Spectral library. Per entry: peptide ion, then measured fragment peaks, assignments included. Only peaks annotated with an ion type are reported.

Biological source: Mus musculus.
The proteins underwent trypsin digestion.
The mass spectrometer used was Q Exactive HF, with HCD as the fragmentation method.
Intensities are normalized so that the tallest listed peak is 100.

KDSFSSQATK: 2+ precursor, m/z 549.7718
120.081: 30 "immonium F"
129.102: 100 "y(1)-H2O"
130.086: 19 "y(1)-NH3"
147.112: 28 "y(1)"
226.118: 12 "b(2)-H2O"
227.101: 8 "b(2)-NH3"
230.150: 7 "y(2)-H2O"
244.128: 12 "b(2)"
248.160: 17 "y(2)"
287.134: 6 "internal-SQA"
319.198: 11 "y(3)"
534.288: 10 "y(5)"
621.318: 17 "y(6)"
768.390: 8 "y(7)"
780.344: 5 "b(7)"
851.385: 5 "b(8)"
855.419: 22 "y(8)"
952.430: 7 "b(9)"
970.444: 31 "y(9)"
Est. probability: 99%

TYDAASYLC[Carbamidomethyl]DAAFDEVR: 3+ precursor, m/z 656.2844
120.081: 92 "immonium F"
133.043: 30 "immonium C(cam)"
136.075: 100 "immonium Y"
158.092: 6 "y(1)-NH3"
159.076: 16 "internal-AS"
175.118: 60 "y(1)"
187.070: 22 "internal-DA"
201.123: 31 "internal-EV-CO"
229.117: 8 "internal-EV"
237.122: 74 "a(2)"
245.075: 7 "internal-DE"
251.101: 7 "internal-SY"
258.107: 17 "internal-DAA"
263.102: 7 "internal-FD"
265.117: 18 "b(2)"
274.121: 7 "internal-LC[Carbamidomethyl]"
274.186: 43 "y(2)"
276.063: 27 "internal-C[Carbamidomethyl]D"
279.097: 7 "internal-YD"
334.138: 7 "internal-AFD"
347.100: 16 "internal-C[Carbamidomethyl]DA"
380.144: 23 "b(3)"
403.229: 41 "y(3)"
451.176: 8 "b(4)"
518.256: 47 "y(4)"
591.244: 12 "b(6)-H2O"
609.250: 7 "b(6)"
665.323: 82 "y(5)"
736.361: 67 "y(6)"
754.298: 17 "b(7)-H2O"
807.393: 55 "y(7)"
922.422: 42 "y(8)"
1082.460: 39 "y(9)"
Est. probability: 99%

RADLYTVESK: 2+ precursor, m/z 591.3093
129.102: 80 "y(1)-H2O"
129.113: 3 "a(1)"
130.086: 41 "y(1)-NH3"
136.075: 17 "immonium Y"
147.112: 48 "y(1)"
173.128: 3 "internal-TV-CO"
201.123: 7 "internal-TV"
216.134: 26 "y(2)-H2O"
217.080: 3 "internal-ES"
217.118: 6 "y(2)-NH3"
228.146: 2 "b(2)"
229.118: 4 "internal-DL"
234.144: 100 "y(2)"
300.156: 2 "internal-ADL"
326.145: 4 "b(3)-NH3"
343.171: 36 "b(3)"
345.175: 35 "y(3)-H2O"
351.680: 13 "b(6)-H2O^2"
360.686: 7 "b(6)^2"
363.185: 14 "y(3)"
456.256: 18 "b(4)"
462.254: 7 "y(4)"
582.302: 9 "parent-H2O^2"
619.320: 26 "b(5)"
692.369: 10 "a(6)"
702.354: 32 "b(6)-H2O"
720.365: 56 "b(6)"
791.438: 39 "a(7)"
819.435: 37 "b(7)"
920.479: 39 "a(8)"
931.454: 2 "b(8)-NH3"
948.475: 60 "b(8)"
1007.517: 15 "a(9)"
1017.493: 3 "b(9)-H2O"
1035.507: 7 "b(9)"
Est. probability: 99%

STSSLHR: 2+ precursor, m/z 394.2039
158.092: 19 "y(1)-NH3"
161.092: 41 "a(2)"
171.075: 31 "b(2)-H2O"
175.118: 88 "y(1)"
189.086: 17 "b(2)"
256.649: 7 "y(4)^2"
295.150: 13 "y(2)-NH3"
312.177: 24 "y(2)"
425.259: 14 "y(3)"
512.289: 46 "y(4)"
582.299: 7 "y(5)-NH3"
599.324: 100 "y(5)"
Est. probability: 99%

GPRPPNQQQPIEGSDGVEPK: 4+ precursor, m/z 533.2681
129.102: 74 "y(1)-H2O"
130.086: 24 "y(1)-NH3"
147.112: 50 "y(1)"
226.154: 22 "y(2)-H2O"
244.165: 100 "y(2)"
309.155: 33 "internal-PPN"
311.180: 29 "b(3)"
355.197: 47 "y(3)-H2O"
365.685: 28 "b(7)-NH3^2"
374.199: 22 "b(7)^2"
429.714: 29 "b(8)-NH3^2"
438.227: 43 "b(8)^2"
493.744: 35 "b(9)-NH3^2"
502.255: 82 "b(9)^2"
529.297: 43 "y(5)"
550.784: 18 "b(10)^2"
619.333: 30 "b(6)"
644.326: 22 "y(6)"
747.389: 29 "b(7)"
788.375: 31 "y(8)"
899.407: 21 "y(9)-H2O"
917.420: 38 "y(9)"
Est. probability: 99%